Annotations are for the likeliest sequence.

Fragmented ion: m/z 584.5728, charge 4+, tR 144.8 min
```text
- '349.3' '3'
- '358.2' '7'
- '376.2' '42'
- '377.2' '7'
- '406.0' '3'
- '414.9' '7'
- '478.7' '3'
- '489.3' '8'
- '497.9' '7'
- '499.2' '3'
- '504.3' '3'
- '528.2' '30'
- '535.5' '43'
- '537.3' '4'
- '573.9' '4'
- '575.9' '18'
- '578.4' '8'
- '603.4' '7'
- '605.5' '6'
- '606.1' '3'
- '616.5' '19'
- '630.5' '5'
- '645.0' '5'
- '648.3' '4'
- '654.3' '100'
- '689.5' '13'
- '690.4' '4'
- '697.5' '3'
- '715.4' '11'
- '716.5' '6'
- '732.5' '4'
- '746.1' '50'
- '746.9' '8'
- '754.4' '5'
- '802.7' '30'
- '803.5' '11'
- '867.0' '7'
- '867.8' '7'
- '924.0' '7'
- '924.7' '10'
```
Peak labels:
* 654.3 = b12++ or b18+++
* 746.1 = b14++
* 535.5 = b15+++
* 376.2 = y1
* 802.7 = b15++ or y13-H2O++
* 616.5 = b17+++
* 689.5 = b13++
* 715.4 = y4-NH3
* 489.3 = y2
* 578.4 = b16+++
* 924.0 = b17++
* 603.4 = y3
* 867.0 = b16++
* 377.2 = y1 M+1
* 716.5 = y4-NH3 M+1
* 605.5 = b11++
* 732.5 = y4
Top hit: HVFWGSGSHTLPALLENLK[TMT6plex]
Assignment confidence: 0.99
Calculated monoisotopic mass: 2334.2687 Da | Precursor mass error: -2.8 ppm | Bond coverage: 7 of 18 | Source protein: Transferrin receptor protein 1 (TFRC, P02786) | Location: 699-717 | Taxon: Homo sapiens | Order taken from the database: H1-L11, P12-A13

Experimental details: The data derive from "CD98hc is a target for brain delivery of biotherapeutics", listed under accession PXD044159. Sample origin: Homo sapiens. Proteins were proteolysed with trypsin. Instrument used: Orbitrap Fusion. Fragmentation used: CID. Low-resolution MS/MS; allow 0.5 m/z on fragment masses.